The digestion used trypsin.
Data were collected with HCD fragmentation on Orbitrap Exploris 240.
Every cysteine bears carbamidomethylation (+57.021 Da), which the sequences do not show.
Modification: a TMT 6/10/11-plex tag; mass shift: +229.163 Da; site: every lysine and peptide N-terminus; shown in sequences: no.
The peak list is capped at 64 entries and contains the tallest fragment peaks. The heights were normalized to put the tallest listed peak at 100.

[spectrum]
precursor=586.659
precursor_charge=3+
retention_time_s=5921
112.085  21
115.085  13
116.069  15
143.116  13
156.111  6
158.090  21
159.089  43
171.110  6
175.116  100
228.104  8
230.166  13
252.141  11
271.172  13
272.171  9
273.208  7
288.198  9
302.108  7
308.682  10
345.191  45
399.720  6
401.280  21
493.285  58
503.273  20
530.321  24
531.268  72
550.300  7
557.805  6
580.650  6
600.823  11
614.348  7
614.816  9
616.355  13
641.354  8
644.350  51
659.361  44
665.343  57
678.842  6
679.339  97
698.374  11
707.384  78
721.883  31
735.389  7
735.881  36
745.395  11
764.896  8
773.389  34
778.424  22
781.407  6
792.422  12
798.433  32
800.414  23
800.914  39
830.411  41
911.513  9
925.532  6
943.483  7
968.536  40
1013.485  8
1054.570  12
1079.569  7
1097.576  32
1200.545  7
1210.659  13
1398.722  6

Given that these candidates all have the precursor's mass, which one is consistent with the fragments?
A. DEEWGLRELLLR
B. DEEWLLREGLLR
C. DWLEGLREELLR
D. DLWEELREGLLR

It's C: DWLEGLREELLR.

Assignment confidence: highly likely, 90%
Labelled peaks: [(175.116, "y1"), (288.198, "y2"), (401.280, "y3"), (530.321, "y4"), (659.361, "y5"), (493.285, "y8^2+"), (557.805, "y9^2+"), (614.348, "y10^2+"), (707.384, "y11^2+"), (345.191, "b1"), (531.268, "b2"), (644.350, "b3"), (773.389, "b4"), (830.411, "b5"), (550.300, "b7^2+"), (614.816, "b8^2+"), (679.339, "b9^2+"), (735.881, "b10^2+"), (792.422, "b11^2+"), (158.090, "y1-NH3"), (271.172, "y2-NH3"), (641.354, "y5-H2O"), (798.433, "y6-NH3"), (399.720, "y6-NH3^2+"), (911.513, "y7-NH3"), (968.536, "y8-NH3"), (1097.576, "y9-NH3"), (1210.659, "y10-NH3"), (698.374, "y11-H2O^2+"), (503.273, "a2"), (616.355, "a3"), (745.395, "a4"), (580.650, "precursor-H2O^3+"), (143.116, "internal GL-CO"), (171.110, "internal GL"), (112.085, "imm. R-NH3"), (159.089, "imm. W"), (230.166, "cleaved tag")]